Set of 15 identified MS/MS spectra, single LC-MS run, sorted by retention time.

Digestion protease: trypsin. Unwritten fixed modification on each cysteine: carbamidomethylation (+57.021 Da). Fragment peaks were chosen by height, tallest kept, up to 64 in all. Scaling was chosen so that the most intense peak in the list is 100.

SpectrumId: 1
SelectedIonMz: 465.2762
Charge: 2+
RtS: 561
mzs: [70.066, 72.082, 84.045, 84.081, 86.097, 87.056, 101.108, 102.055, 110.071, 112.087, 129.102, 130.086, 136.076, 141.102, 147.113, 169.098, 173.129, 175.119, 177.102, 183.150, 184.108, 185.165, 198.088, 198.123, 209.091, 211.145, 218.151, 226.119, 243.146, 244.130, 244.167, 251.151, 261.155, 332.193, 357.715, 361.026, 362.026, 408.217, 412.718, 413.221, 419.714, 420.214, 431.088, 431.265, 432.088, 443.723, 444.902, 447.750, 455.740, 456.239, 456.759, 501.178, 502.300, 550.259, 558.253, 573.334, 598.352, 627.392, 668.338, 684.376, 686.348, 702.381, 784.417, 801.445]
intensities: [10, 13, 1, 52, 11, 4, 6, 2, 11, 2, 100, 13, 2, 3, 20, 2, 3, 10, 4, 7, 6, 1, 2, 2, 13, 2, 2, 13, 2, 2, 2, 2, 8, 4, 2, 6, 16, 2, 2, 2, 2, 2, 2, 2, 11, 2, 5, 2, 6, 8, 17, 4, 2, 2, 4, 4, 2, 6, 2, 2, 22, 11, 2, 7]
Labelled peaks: 147.113: y1 +K, 261.155: y2 +N, 332.193: y3 +A, 431.265: y4 +V, 502.300: y5 +A, 573.334: y6 +A, 702.381: y7 +E, 801.445: y8 +V, 598.352: b6, 129.102: y1-H2O, 130.086: y1-NH3, 243.146: y2-H2O, 244.130: y2-NH3, 684.376: y7-H2O, 784.417: y8-NH3, 211.145: b2-NH3, 101.108: a1, 456.759: parent-NH3++, 72.082: Imm-V, 84.045: Imm-E-H2O, 84.081: Imm-K-NH3, 87.056: Imm-N, 102.055: Imm-E
Rank 1: KVEAAVANK
Estimated probability: 99%
Mass error: +3.9 ppm
Bond coverage: 8 of 8
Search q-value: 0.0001
Precursor neutral mass: 928.538 Da
Order not shown by the fragments: none

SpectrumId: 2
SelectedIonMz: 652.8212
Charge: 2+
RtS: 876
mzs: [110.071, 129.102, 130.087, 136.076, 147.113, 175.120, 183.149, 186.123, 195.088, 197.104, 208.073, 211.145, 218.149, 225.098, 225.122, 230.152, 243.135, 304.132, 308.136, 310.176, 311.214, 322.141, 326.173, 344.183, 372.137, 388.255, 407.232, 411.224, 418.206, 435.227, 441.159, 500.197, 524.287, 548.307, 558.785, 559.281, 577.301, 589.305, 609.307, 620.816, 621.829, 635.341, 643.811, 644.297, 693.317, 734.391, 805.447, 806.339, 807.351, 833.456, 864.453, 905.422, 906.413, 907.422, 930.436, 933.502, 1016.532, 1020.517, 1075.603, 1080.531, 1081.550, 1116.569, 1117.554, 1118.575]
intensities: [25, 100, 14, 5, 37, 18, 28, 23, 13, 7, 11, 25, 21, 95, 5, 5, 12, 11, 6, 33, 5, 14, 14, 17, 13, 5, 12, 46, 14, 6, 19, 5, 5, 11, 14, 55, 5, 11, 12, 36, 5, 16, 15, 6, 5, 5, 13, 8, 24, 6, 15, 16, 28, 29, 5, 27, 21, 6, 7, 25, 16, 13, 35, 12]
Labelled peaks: 147.113: y1 +K, 548.307: y5, 805.447: y8 +GSI, 933.502: y10 +GA, 1080.531: y11 +M(ox), 609.307: y12++ +H, 225.098: b2 +SH, 372.137: b3 +M(ox), 500.197: b5 +GA, 129.102: y1-H2O, 130.087: y1-NH3, 577.301: y12-CH4SO++, 308.136: b3-CH4SO, 197.104: a2, 643.811: parent-H2O++, 644.297: parent-NH3++, 110.071: Imm-H
Rank 1: SHM(ox)GAGSITSNVK
Estimated probability: 90%
Mass error: +6.7 ppm
Bond coverage: 6 of 12
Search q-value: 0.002
Precursor neutral mass: 1303.628 Da
Order not shown by the fragments: G4-A5, G6-I8, T9-V12

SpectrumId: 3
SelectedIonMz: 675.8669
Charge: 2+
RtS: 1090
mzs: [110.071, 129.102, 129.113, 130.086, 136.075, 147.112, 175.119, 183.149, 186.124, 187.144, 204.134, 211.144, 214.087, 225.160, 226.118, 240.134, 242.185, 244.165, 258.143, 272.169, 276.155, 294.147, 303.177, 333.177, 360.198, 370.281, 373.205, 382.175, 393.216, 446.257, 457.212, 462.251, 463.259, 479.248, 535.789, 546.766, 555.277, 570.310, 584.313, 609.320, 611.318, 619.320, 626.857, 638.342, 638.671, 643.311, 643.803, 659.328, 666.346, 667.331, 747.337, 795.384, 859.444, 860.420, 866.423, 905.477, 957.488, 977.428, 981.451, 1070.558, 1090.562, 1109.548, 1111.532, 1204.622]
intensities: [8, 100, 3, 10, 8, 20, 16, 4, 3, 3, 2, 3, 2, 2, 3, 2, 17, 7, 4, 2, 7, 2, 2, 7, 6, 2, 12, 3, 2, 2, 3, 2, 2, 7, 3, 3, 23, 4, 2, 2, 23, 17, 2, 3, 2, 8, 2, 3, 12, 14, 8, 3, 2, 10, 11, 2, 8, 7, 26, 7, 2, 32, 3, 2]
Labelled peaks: 147.112: y1 +K, 276.155: y2 +E, 333.177: y3 +G, 446.257: y4 +L, 609.320: y5 +Y, 666.346: y6 +G, 795.384: y7 +E, 866.423: y8 +A, 981.451: y9 +D, 1109.548: y10 +K, 555.277: y10++, 619.320: y11++ +K, 242.185: b2 +LK, 370.281: b3 +K, 905.477: b8, 1204.622: b11 +LGE, 129.102: y1-H2O, 130.086: y1-NH3, 258.143: y2-H2O, 546.766: y10-NH3++, 225.160: b2-NH3, 136.075: Imm-Y
Rank 1: LKKDAEGYLGEK
Estimated probability: 99%
Mass error: +0.1 ppm
Bond coverage: 11 of 11
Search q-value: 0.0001
Precursor neutral mass: 1349.719 Da
Order not shown by the fragments: none

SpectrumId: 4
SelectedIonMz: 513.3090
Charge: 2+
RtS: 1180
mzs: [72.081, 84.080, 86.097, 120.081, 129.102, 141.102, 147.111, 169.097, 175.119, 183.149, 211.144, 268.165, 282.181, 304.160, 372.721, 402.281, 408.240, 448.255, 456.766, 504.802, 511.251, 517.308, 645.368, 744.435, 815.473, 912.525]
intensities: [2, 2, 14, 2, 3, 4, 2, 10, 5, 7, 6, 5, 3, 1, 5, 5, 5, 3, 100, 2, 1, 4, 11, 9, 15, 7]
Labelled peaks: 175.119: y1 +R, 402.281: y3 +KV, 517.308: y4 +D, 645.368: y5 +Q, 744.435: y6 +V, 372.721: y6++, 815.473: y7 +A, 408.240: y7++, 912.525: y8 +P, 456.766: y8++, 211.144: b2 +IP, 282.181: b3 +A, 448.255: y8-NH3++, 183.149: a2, 141.102: int PA-CO, 169.097: int PA, 268.165: int PAV, 511.251: int PAVQD, 72.081: Imm-V, 84.080: Imm-K-NH3, 86.097: Imm-L/I
Rank 1: IPAVQDKVR
Estimated probability: 99%
Mass error: +0.5 ppm
Bond coverage: 7 of 8
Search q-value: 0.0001
Precursor neutral mass: 1024.603 Da
Order not shown by the fragments: K7-V8

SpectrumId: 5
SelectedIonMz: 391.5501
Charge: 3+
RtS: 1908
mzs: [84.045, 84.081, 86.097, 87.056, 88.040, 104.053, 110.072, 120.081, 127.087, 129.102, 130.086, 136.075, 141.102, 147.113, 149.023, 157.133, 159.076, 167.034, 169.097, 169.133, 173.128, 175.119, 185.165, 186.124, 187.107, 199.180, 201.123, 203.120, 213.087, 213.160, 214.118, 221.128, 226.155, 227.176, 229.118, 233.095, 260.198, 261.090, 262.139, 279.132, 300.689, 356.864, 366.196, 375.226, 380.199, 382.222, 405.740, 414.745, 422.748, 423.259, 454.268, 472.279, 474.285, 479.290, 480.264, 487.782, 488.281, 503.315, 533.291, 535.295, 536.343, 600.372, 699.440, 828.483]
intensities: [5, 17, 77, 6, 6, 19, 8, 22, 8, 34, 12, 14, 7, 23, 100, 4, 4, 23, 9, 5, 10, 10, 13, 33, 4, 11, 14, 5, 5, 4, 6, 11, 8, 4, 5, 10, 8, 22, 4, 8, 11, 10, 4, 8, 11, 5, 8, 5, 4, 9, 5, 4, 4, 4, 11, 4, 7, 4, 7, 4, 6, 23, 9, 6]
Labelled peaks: 147.113: y1 +K, 262.139: y2 +D, 375.226: y3 +L, 503.315: y4 +K, 600.372: y5 +P, 300.689: y5++, 699.440: y6 +V, 828.483: y7 +E, 414.745: y7++, 480.264: y8++ +M, 214.118: b2 +NV, 129.102: y1-H2O, 130.086: y1-NH3, 405.740: y7-H2O++, 87.056: a1, 186.124: a2, 454.268: int EVPK, 84.045: Imm-E-H2O, 84.081: Imm-K-NH3, 86.097: Imm-L/I, 88.040: Imm-D, 104.053: Imm-M
Rank 1: NVMEVPKLDK
Estimated probability: 99%
Mass error: +1.2 ppm
Bond coverage: 8 of 9
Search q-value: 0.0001
Precursor neutral mass: 1171.628 Da
Order not shown by the fragments: N1-V2

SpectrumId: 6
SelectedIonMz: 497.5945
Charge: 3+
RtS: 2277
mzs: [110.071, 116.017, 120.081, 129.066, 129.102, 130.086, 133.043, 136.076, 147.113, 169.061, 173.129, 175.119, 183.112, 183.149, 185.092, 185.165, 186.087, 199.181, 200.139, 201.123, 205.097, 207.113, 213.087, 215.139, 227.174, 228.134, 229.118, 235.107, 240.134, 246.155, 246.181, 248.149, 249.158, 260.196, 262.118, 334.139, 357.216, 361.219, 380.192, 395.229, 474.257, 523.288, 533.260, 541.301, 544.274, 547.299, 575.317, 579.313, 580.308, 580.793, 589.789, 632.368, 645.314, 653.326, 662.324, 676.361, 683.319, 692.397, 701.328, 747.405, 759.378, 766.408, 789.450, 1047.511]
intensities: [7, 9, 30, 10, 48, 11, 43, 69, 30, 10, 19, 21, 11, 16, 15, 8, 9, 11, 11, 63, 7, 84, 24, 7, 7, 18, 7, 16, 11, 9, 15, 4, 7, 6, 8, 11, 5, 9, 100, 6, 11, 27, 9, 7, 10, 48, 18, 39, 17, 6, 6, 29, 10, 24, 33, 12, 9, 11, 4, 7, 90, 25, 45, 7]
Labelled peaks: 147.113: y1 +K, 246.181: y2 +V, 579.313: y5 +GFE, 692.397: y6 +L, 789.450: y7 +P, 395.229: y7++, 541.301: b5, 701.328: b6 +C, 129.102: y1-H2O, 130.086: y1-NH3, 357.216: y3-H2O, 240.134: b2-H2O, 523.288: b5-H2O, 683.319: b6-H2O, 120.081: Imm-F, 133.043: Imm-C(cam)
Rank 1: EKPSVCPLGFEVK at M+1
Estimated probability: 90%
Bond coverage: 6 of 12
Precursor neutral mass: 1489.762 Da (M+1 peak)
Order not shown by the fragments: E1-V5, G9-E11

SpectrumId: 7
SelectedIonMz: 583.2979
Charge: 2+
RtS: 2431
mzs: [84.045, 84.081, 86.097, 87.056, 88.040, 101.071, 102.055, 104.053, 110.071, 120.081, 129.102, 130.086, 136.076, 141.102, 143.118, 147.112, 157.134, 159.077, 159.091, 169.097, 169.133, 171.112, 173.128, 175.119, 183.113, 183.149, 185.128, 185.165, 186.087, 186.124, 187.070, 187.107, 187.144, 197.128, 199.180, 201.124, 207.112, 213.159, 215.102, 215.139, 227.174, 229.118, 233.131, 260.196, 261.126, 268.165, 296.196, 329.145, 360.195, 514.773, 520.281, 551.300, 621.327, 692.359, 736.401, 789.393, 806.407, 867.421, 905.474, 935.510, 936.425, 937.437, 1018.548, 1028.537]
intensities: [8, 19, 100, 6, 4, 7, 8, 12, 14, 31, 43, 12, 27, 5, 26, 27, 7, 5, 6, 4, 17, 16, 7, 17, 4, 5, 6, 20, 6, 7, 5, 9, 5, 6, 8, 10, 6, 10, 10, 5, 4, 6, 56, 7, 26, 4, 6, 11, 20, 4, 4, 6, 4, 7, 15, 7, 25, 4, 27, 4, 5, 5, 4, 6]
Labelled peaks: 147.112: y1 +K, 260.196: y2 +L, 520.281: y4 +EM, 621.327: y5 +T, 692.359: y6 +A, 806.407: y7 +N, 905.474: y8 +V, 261.126: b2 +M(ox)L, 360.195: b3 +V, 129.102: y1-H2O, 130.086: y1-NH3, 197.128: b2-CH4SO, 296.196: b3-CH4SO, 233.131: a2, 551.300: parent-CH4SO++, 185.165: int LV-CO, 186.087: int NA, 213.159: int LV, 84.045: Imm-E-H2O, 84.081: Imm-K-NH3, 86.097: Imm-L/I, 87.056: Imm-N, 102.055: Imm-E, 104.053: Imm-M
Rank 1: M(ox)LVNATEMLK
Estimated probability: 90%
Mass error: -6.0 ppm
Bond coverage: 7 of 9
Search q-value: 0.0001
Precursor neutral mass: 1164.581 Da
Order not shown by the fragments: M1-L2, E7-M8

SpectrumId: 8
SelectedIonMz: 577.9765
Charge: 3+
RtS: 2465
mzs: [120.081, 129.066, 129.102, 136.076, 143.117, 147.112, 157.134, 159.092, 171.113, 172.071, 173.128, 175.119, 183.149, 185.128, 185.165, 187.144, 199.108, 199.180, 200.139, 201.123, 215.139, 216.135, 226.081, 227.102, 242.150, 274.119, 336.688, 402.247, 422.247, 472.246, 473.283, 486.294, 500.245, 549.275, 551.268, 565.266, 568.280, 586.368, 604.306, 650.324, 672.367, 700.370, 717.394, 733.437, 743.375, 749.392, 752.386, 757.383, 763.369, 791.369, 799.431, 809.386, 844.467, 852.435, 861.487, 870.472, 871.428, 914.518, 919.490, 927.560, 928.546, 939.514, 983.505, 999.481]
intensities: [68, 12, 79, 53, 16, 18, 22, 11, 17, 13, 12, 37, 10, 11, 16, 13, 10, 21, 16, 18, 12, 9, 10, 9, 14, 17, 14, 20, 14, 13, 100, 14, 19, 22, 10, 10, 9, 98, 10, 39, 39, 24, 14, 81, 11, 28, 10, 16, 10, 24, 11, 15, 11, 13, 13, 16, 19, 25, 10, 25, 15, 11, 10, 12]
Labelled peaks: 175.119: y1 +R, 402.247: y3 +NI, 473.283: y4 +A, 586.368: y5 +L, 733.437: y6 +F, 861.487: y7 +Q, 129.066: b2 +GA, 700.370: b8, 757.383: b9 +G, 871.428: b10 +N, 999.481: b11 +Q, 500.245: b11++, 844.467: y7-NH3, 565.266: b12-NH3++, 672.367: a8, 120.081: Imm-F
Rank 1: GASKGEGLGNQFLANIR
Estimated probability: 99%
Mass error: +0.7 ppm
Bond coverage: 9 of 16
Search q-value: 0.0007
Precursor neutral mass: 1730.908 Da
Order not shown by the fragments: G1-A2, S3-L8, N15-I16

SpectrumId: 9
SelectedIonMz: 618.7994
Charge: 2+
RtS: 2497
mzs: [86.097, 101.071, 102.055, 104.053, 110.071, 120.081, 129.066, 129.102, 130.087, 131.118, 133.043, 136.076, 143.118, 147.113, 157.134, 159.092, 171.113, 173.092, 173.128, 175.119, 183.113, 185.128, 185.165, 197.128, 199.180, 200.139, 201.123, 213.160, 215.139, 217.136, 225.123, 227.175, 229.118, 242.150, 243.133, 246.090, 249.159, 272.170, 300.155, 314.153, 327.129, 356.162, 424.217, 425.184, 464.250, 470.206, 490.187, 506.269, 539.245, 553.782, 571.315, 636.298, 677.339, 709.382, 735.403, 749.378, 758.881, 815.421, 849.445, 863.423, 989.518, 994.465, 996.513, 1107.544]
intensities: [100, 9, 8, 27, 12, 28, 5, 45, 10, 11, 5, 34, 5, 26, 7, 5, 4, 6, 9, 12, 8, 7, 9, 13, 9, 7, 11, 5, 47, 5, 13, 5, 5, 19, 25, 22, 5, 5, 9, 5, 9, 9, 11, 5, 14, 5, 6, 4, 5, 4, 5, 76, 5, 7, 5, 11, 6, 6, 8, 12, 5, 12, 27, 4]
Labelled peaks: 147.113: y1 +K, 424.217: y3 +NY, 539.245: y4 +D, 636.298: y5 +P, 749.378: y6 +I, 863.423: y7 +N, 994.465: y8 +M, 1107.544: y9 +L, 243.133: b2 +EL, 129.102: y1-H2O, 130.087: y1-NH3, 225.123: b2-H2O, 356.162: b3-H2O, 470.206: b4-H2O, 102.055: a1, 215.139: a2, 246.090: int MN, 327.129: int PDN, 86.097: Imm-L/I, 104.053: Imm-M, 136.076: Imm-Y
Rank 1: ELMNIPDNYK
Estimated probability: 99%
Mass error: -1.1 ppm
Bond coverage: 8 of 9
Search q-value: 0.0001
Precursor neutral mass: 1235.584 Da
Order not shown by the fragments: N8-Y9
Probable second peptide in the scan: IQFNSAIGPYK (2+), giving 242.150: b2, 464.250: y4, 735.403: y7, 849.445: y8, 996.513: y9

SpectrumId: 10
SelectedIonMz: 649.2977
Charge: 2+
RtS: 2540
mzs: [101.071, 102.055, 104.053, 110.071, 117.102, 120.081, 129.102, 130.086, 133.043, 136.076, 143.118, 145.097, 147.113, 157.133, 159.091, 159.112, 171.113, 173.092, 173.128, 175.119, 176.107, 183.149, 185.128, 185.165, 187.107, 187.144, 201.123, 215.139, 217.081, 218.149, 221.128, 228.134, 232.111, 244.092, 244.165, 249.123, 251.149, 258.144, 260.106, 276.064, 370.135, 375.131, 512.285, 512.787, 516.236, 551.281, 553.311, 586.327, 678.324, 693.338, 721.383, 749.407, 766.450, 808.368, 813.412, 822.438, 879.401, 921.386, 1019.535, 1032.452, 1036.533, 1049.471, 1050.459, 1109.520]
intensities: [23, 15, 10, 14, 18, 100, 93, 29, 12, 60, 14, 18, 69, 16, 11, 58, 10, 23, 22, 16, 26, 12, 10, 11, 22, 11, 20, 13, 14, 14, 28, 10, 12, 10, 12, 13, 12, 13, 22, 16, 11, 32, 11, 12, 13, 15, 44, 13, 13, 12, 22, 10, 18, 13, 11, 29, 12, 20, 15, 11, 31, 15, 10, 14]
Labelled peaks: 147.113: y1 +K, 678.324: y5, 1049.471: y8 +QDQ, 249.123: b2 +FT, 129.102: y1-H2O, 130.086: y1-NH3, 1032.452: y8-NH3, 516.236: y8-H2O++, 221.128: a2, 101.071: Imm-Q, 104.053: Imm-M, 120.081: Imm-F, 159.091: Imm-W
Rank 1: FTQDQWDMVK
Estimated probability: 90%
Mass error: -0.0 ppm
Bond coverage: 3 of 9
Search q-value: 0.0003
Precursor neutral mass: 1296.581 Da
Order not shown by the fragments: F1-T2, Q3-Q5, W6-V9

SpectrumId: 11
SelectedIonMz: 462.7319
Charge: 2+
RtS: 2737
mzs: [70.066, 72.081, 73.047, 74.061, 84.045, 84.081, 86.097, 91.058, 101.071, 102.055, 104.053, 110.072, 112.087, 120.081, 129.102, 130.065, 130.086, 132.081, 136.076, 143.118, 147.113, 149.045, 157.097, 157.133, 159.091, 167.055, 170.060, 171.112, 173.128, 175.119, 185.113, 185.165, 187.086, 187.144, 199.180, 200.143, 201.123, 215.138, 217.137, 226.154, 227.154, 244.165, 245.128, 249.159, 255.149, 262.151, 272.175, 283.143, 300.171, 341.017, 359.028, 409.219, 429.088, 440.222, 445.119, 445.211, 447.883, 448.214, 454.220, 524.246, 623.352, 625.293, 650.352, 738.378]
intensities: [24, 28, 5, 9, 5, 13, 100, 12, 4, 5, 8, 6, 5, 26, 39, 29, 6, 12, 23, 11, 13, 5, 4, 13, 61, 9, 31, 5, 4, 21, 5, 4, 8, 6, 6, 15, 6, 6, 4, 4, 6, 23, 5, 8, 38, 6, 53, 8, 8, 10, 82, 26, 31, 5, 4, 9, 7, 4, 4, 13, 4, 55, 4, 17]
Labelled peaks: 175.119: y1 +R, 262.151: y2 +S, 409.219: y3 +F, 524.246: y4 +D, 625.293: y5 +T, 738.378: y6 +L, 300.171: b2 +WL, 245.128: y2-NH3, 272.175: a2, 454.220: parent-NH3++, 74.061: Imm-T, 86.097: Imm-L/I, 112.087: Imm-R-NH3, 120.081: Imm-F, 159.091: Imm-W
Rank 1: WLTDFSR
Estimated probability: 99%
Mass error: -0.9 ppm
Bond coverage: 6 of 6
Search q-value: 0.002
Precursor neutral mass: 923.449 Da
Order not shown by the fragments: none

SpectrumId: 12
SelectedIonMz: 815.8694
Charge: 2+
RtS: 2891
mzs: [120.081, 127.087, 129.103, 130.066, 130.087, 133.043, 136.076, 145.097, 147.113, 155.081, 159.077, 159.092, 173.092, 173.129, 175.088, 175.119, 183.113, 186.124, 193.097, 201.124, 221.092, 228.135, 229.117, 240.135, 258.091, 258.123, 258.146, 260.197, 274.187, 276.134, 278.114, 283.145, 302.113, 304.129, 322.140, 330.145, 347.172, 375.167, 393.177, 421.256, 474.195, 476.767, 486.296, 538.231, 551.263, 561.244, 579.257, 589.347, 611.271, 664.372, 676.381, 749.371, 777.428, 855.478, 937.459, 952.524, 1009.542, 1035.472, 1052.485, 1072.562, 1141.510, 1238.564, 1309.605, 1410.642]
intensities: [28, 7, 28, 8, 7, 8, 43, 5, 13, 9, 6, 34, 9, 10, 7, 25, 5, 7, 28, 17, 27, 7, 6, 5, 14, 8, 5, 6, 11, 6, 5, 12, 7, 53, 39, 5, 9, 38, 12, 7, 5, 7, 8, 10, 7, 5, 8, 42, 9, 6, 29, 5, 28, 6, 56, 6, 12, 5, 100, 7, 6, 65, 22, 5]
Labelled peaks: 175.119: y1 +R, 274.187: y2 +V, 421.256: y3 +F, 589.347: y5 +PA, 676.381: y6 +S, 777.428: y7 +T, 937.459: y8 +C, 1052.485: y9 +D, 1238.564: y10 +W, 1309.605: y11 +A, 1410.642: y12 +T, 221.092: b2 +GY, 322.140: b3 +T, 393.177: b4 +A, 579.257: b5 +W, 611.271: y10-NH3++, 304.129: b3-H2O, 375.167: b4-H2O, 561.244: b5-H2O, 193.097: a2, 551.263: a5, 145.097: int TA-CO, 155.081: int TA-H2O, 173.092: int TA, 258.123: int AW, 302.113: int WD, 474.195: int TAWD, 120.081: Imm-F, 133.043: Imm-C(cam), 136.076: Imm-Y, 159.092: Imm-W
Rank 1: GYTAWDCTSPAFVR
Estimated probability: 99%
Mass error: -0.2 ppm
Bond coverage: 11 of 13
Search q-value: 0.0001
Precursor neutral mass: 1629.724 Da
Order not shown by the fragments: G1-Y2, P10-A11

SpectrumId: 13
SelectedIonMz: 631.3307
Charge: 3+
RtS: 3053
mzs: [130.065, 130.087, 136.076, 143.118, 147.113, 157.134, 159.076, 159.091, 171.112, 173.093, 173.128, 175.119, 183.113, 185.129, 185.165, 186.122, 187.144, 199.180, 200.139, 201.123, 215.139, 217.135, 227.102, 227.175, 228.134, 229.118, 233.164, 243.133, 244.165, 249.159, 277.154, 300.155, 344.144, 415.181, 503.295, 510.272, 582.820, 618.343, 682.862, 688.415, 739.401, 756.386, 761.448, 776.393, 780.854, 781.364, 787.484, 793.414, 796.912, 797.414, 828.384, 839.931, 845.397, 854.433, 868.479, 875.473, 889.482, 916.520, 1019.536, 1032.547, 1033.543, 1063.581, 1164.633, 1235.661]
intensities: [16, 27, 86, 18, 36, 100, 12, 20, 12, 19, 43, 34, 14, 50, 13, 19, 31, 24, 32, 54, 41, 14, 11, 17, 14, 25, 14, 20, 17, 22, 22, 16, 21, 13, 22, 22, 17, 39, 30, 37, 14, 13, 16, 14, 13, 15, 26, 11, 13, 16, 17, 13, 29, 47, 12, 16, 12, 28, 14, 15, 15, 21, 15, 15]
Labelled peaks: 175.119: y1 +R, 503.295: y5, 688.415: y7 +GK, 787.484: y8 +V, 916.520: y9 +E, 1063.581: y10 +F, 1164.633: y11 +T, 582.820: y11++, 1235.661: y12 +A, 618.343: y12++, 682.862: y13++ +E, 739.401: y14++ +L, 796.912: y15++ +D, 854.433: y16++ +D, 185.129: b2 +AL, 300.155: b3 +D, 415.181: b4 +D, 157.134: a2, 228.134: int GVA, 344.144: int LDD, 797.414: y15++ isotope
Rank 1: ALDDLEATFEVGKGVATR
Estimated probability: 99%
Mass error: +0.8 ppm
Bond coverage: 12 of 17
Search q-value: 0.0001
Precursor neutral mass: 1890.970 Da
Order not shown by the fragments: A1-L2, G12-K13, G14-T17

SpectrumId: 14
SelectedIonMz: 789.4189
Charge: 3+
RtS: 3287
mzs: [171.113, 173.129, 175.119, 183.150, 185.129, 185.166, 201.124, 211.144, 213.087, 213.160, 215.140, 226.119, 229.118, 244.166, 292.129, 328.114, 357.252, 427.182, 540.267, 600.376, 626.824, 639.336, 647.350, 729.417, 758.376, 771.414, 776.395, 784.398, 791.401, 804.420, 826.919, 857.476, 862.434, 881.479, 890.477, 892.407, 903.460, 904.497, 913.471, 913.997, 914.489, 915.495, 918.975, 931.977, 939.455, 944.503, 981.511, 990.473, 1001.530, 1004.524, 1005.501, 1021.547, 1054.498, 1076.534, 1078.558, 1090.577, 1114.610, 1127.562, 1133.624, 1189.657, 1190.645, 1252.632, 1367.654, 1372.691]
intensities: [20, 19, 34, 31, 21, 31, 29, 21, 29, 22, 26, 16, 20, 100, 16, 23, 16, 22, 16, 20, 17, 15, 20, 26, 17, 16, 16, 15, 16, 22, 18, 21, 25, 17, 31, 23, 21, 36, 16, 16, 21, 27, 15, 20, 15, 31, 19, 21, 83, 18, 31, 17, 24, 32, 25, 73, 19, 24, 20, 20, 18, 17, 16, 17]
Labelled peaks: 244.166: y2 +PK, 357.252: y3 +L, 600.376: y6 +TAA, 729.417: y7 +E, 857.476: y8 +Q, 944.503: y9 +S, 1001.530: y10 +G, 1114.610: y11 +L, 1372.691: y13 +EE, 913.997: y17++, 1078.558: y20++ +DDV, 211.144: b2 +LP, 540.267: b5 +DDV, 639.336: b6 +V, 881.479: b8 +NK, 1252.632: b11 +LEE, 626.824: b11++, 1005.501: b19++, 183.150: a2, 328.114: int PDD, 427.182: int PDDV
Rank 1: LPDDVVNKLEELGSQETAALPK
Estimated probability: 99%
Mass error: -1.2 ppm
Bond coverage: 13 of 21
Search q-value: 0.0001
Precursor neutral mass: 2365.235 Da
Order not shown by the fragments: L1-P2, D3-V5, N7-K8, T17-A19, P21-K22

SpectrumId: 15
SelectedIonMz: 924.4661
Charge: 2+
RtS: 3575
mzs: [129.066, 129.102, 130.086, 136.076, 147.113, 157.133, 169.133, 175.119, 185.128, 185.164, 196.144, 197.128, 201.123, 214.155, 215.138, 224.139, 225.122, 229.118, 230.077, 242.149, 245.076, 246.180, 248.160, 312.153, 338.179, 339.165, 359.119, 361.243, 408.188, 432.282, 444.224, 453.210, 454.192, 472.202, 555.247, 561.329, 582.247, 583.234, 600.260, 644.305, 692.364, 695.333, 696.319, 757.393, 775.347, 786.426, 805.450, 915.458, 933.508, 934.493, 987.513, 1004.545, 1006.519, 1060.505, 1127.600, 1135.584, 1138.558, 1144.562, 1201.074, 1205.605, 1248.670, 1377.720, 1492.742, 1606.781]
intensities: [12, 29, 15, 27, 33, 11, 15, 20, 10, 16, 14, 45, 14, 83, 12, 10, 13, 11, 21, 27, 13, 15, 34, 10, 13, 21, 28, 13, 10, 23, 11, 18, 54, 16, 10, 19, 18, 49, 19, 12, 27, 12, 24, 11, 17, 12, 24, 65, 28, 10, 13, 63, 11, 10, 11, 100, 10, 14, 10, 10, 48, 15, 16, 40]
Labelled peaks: 147.113: y1 +K, 248.160: y2 +T, 361.243: y3 +I, 432.282: y4 +A, 561.329: y5 +E, 692.364: y6 +M, 805.450: y7 +I, 933.508: y8 +Q, 1004.545: y9 +A, 1135.584: y10 +M, 1248.670: y11 +I, 1377.720: y12 +E, 1492.742: y13 +D, 1606.781: y14 +N, 242.149: b2 +QI, 600.260: b5 +NDE, 129.102: y1-H2O, 130.086: y1-NH3, 987.513: y9-NH3, 224.139: b2-H2O, 225.122: b2-NH3, 338.179: b3-H2O, 339.165: b3-NH3, 453.210: b4-H2O, 454.192: b4-NH3, 582.247: b5-H2O, 583.234: b5-NH3, 695.333: b6-H2O, 696.319: b6-NH3, 1138.558: b10-H2O, 214.155: a2, 915.458: parent-H2O++, 157.133: int AI-CO, 185.128: int AI, 197.128: int IT-H2O, 215.138: int IT, 230.077: int ND, 245.076: int DE, 359.119: int NDE, 444.224: int IMAQ, 472.202: int INDE
Rank 1: QINDEIMAQIMEAITK
Estimated probability: 99%
Mass error: +0.4 ppm
Bond coverage: 14 of 15
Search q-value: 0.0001
Precursor neutral mass: 1846.918 Da
Order not shown by the fragments: Q1-I2